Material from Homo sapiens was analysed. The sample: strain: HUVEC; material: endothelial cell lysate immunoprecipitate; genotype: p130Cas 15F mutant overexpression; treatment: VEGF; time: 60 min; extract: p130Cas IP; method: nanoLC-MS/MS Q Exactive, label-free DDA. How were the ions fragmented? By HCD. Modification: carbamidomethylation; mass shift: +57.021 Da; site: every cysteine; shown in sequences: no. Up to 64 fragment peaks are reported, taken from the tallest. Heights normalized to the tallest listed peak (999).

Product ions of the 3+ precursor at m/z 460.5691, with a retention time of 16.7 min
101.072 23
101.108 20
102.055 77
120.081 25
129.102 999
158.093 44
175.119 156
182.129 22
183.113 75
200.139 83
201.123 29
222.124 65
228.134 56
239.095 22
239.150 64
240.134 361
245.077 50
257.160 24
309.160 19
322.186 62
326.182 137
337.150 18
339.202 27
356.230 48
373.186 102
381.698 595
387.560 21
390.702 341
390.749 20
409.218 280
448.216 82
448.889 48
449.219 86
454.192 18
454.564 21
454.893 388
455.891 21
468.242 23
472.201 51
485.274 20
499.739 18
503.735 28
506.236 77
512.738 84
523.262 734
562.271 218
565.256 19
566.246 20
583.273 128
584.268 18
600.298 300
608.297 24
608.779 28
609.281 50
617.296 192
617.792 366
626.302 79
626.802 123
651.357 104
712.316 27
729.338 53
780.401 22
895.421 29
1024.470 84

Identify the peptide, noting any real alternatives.
KQVEDEKNSFR (confidence 0.99)

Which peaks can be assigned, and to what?
imm. Q 101.072
a1 101.108
imm. E 102.055
imm. F 120.081
y1-NH3 158.093
y1 175.119
int QV-CO 200.139
int QV 228.134
b2-H2O 239.150
b2-NH3 240.134
int ED 245.077
b2 257.160
y2 322.186
y5^2 326.182
b3-NH3 339.202
b3 356.230
y6-H2O^2 381.698
y6^2 390.702
y3 409.218
y7^2 448.216
precursor-H2O^3 454.564
precursor-NH3^3 454.893
b4-NH3 468.242
int QVED 472.201
b4 485.274
y8-H2O^2 503.735
y4-NH3 506.236
y8^2 512.738
y4 523.262
y9^2 562.271
b5-NH3 583.273
b5 600.298
y10-H2O^2 617.296
y10-NH3^2 617.792
y10^2 626.302
y5 651.357
b6-NH3 712.316
b6 729.338
y6 780.401
y7 895.421
y8 1024.470

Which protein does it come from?
Myosin-9 (MYH9, P35579), residues 1332 to 1342.

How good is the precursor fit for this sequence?
The error is +1.0 ppm relative to the theoretical m/z of 460.5686.

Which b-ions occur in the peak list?
b2, b3, b4, b5 and b6.